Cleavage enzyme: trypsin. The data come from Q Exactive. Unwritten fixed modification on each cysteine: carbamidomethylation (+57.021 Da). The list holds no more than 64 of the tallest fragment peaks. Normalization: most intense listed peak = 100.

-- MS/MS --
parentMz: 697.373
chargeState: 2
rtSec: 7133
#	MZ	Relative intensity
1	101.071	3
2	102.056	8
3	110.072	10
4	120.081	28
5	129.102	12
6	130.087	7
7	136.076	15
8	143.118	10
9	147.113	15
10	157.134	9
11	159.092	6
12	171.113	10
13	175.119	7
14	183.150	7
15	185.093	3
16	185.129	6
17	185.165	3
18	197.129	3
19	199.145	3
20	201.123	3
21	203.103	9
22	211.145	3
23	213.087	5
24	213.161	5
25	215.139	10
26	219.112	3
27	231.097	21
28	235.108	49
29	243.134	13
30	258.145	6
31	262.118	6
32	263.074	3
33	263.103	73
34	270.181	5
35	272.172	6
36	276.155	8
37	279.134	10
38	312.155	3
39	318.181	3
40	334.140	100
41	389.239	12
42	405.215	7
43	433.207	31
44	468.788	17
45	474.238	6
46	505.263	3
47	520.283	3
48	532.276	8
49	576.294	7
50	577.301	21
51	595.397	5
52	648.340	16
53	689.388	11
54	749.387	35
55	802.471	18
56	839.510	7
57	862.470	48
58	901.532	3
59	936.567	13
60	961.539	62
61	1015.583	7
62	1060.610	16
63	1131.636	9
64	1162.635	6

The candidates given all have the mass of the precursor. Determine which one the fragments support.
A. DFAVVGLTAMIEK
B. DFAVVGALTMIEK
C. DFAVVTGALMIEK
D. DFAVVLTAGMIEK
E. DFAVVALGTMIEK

D
The matched b and y ions number 12 for A, 12 for B, 12 for C, 15 for D and 12 for E.

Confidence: 99%
Peak assignments:
147.113 → y1
276.155 → y2
389.239 → y3
520.283 → y4
577.301 → y5
648.340 → y6
749.387 → y7
862.470 → y8
961.539 → y9
1060.610 → y10
1131.636 → y11
263.103 → b2
334.140 → b3
433.207 → b4
532.276 → b5
129.102 → y1-H2O
130.087 → y1-NH3
258.145 → y2-H2O
235.108 → a2
405.215 → a4
143.118 → internal AV-CO
171.113 → internal AV
185.165 → internal VL-CO
197.129 → internal LT-H2O
199.145 → internal VV
213.161 → internal VL
215.139 → internal LT
219.112 → internal FA
243.134 → internal IE
270.181 → internal AVV
318.181 → internal FAV
102.056 → Imm-E
120.081 → Imm-F